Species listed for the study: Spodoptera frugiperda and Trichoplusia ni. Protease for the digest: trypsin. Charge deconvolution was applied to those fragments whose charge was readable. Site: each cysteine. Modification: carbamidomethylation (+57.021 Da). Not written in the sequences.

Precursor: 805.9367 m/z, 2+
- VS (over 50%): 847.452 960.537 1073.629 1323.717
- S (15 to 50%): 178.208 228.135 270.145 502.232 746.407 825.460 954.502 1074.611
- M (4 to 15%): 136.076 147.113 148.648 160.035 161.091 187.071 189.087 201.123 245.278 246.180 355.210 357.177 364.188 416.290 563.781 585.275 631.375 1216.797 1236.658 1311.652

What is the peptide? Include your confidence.
  STVSYLLTDSQAVVK (confidence 0.99)

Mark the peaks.
imm Y: 136.076
y1: 147.113
a2: 161.091
b2: 189.087
int TV: 201.123
y2: 246.180
b3-H2O: 270.145
b4-H2O: 357.177
int SYL: 364.188
y4: 416.290
y6: 631.375
y7: 746.407
y8: 847.452
y9: 960.537
y10: 1073.629
y12: 1323.717

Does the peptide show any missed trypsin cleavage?
No.